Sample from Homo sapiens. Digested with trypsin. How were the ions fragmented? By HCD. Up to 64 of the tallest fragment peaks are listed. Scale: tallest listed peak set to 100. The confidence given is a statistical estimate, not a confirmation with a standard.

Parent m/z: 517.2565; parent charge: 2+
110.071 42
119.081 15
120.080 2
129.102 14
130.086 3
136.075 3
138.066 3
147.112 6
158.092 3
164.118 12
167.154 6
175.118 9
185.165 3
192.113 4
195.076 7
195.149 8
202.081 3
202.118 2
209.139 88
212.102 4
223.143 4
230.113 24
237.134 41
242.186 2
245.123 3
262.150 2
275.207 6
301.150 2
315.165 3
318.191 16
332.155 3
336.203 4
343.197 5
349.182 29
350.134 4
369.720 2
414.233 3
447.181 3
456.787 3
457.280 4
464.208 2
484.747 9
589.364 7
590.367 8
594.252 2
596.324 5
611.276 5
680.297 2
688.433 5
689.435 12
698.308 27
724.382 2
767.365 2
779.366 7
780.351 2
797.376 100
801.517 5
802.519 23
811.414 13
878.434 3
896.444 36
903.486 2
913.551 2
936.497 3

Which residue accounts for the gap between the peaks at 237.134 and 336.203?
A residue mass of 99.068, that of valine (V), matches the observed gap of 99.069.

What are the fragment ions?
175.118 y1 +R
262.150 y2 +S
349.182 y3 +S
464.208 y4 +D
611.276 y5 +F
698.308 y6 +S
797.376 y7 +V
896.444 y8 +V
237.134 b2 +HV
336.203 b3 +V
158.092 y1-NH3
245.123 y2-NH3
332.155 y3-NH3
447.181 y4-NH3
594.252 y5-NH3
680.297 y6-H2O
779.366 y7-H2O
780.351 y7-NH3
878.434 y8-H2O
318.191 b3-H2O
209.139 a2
350.134 int. SFD
110.071 imm(H)
120.080 imm(F)

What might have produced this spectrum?
HVVSFDSSR
Conf.: 0.99
Other contenders: nothing close

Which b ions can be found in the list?
b2 and b3.

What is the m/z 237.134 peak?
You are looking at b2 at m/z 237.134, which corresponds to the first 2 residues (HV), charge 1+.

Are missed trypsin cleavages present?
None were missed.

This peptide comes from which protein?
Zinc finger protein Aiolos (IKZF3, Q9UKT9), residues 104 to 112.